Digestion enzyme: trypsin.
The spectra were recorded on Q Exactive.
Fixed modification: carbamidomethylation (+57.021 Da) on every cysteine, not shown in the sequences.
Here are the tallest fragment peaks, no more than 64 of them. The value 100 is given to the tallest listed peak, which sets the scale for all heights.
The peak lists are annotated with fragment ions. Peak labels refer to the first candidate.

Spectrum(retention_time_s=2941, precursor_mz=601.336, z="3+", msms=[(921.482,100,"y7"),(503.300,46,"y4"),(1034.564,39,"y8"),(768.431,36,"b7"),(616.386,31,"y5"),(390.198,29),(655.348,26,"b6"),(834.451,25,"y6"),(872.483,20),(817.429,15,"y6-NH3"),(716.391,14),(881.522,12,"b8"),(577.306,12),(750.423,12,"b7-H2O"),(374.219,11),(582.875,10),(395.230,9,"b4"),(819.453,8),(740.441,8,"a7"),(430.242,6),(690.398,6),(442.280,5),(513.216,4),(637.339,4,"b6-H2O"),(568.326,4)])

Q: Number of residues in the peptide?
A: The peptide has 15 residues.

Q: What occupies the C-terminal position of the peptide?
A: R, arginine.

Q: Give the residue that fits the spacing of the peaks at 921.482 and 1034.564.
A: Observed difference: 113.082. Matching residue: leucine or isoleucine (L/I). Residue mass: 113.084.

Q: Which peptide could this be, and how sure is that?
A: SPPLPYLLSW[Dioxidation]LLQSR (high)

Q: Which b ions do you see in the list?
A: b4, b6, b7 and b8.

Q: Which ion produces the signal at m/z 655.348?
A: m/z 655.348 is b6: the first 6 residues (SPPLPY), charge 1+.

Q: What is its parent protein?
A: Translocase of chloroplast 159, chloroplastic (TOC159, O81283), residues 1095 to 1109; it is shared, with other genes numbering 4.

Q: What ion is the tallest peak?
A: m/z 921.482 is identified as y7, representing the last 7 residues (SWLLQSR), charge 1+.